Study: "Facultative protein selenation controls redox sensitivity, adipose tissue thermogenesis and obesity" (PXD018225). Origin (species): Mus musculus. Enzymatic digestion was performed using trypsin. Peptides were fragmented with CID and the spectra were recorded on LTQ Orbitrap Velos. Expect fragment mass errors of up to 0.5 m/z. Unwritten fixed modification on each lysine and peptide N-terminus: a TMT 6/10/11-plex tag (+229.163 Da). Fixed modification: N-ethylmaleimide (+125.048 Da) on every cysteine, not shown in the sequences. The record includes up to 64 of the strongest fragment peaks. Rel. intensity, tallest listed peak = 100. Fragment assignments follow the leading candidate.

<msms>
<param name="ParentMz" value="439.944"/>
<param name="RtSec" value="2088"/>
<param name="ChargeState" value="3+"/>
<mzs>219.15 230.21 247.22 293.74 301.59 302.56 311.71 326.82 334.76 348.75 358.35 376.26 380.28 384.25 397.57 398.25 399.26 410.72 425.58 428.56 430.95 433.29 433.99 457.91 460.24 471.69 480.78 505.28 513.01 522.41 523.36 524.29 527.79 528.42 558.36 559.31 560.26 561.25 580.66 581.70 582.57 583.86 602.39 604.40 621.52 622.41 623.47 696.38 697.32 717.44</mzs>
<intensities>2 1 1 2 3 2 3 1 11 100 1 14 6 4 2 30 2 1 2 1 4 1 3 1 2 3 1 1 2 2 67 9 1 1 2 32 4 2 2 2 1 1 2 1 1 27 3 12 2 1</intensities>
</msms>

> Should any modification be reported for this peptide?
Modifications to report: none.

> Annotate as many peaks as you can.
376.26 is y1 +K, 523.36 is y2 +F, 622.41 is y3 +V, 311.71 is y3^2+, 380.28 is y4^2+ +H, 460.24 is b2 +VM, 559.31 is b3 +V, 696.38 is b4 +H, 348.75 is b4^2+, 398.25 is b5^2+ +V, 471.69 is b6^2+ +F, 524.29 is y2 M+1, 560.26 is b3 M+1, 623.47 is y3 M+1, 697.32 is b4 M+1

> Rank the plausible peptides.
VMVHVFK (confident, 99%)